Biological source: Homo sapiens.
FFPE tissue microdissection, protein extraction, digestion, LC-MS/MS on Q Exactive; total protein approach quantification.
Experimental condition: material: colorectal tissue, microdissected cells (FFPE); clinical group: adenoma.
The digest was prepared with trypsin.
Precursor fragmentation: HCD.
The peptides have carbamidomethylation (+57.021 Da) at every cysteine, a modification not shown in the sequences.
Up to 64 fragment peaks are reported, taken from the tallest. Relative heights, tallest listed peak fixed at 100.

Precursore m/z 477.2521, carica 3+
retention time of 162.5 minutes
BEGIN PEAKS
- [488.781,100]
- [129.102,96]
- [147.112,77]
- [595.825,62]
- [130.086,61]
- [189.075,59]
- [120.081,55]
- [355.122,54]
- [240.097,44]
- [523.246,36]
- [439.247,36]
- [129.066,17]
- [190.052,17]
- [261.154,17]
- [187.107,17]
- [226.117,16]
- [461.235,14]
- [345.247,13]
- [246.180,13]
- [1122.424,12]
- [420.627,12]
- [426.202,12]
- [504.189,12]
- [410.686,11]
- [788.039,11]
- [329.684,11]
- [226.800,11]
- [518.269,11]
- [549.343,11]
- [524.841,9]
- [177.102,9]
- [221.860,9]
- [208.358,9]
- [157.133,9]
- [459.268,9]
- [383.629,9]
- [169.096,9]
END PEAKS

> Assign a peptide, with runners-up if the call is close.
(pyro)-QQDVVRFLEANK (99%)

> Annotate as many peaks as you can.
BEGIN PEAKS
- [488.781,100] y8++
- [129.102,96] y1-H2O
- [147.112,77] y1
- [595.825,62] y10++
- [130.086,61] y1-NH3
- [189.075,59] ?
- [120.081,55] Imm-F
- [355.122,54] b3
- [240.097,44] b2
- [523.246,36] ?
- [439.247,36] y7++
- [129.066,17] ?
- [190.052,17] ?
- [261.154,17] y2
- [187.107,17] ?
- [226.117,16] ?
- [461.235,14] y4
- [345.247,13] ?
- [246.180,13] ?
- [1122.424,12] ?
- [420.627,12] ?
- [426.202,12] ?
- [504.189,12] ?
- [410.686,11] ?
- [788.039,11] ?
- [329.684,11] ?
- [226.800,11] ?
- [518.269,11] ?
- [549.343,11] ?
- [524.841,9] ?
- [177.102,9] ?
- [221.860,9] ?
- [208.358,9] ?
- [157.133,9] ?
- [459.268,9] ?
- [383.629,9] ?
- [169.096,9] ?
END PEAKS

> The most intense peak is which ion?
The m/z 488.781 peak is y8++, meaning the last 8 residues (VRFLEANK), charge 2+.

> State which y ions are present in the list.
y1, y2, y4, y7, y8 and y10.

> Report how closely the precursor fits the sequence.
Theoretical m/z 477.2527; mass error -1.2 ppm.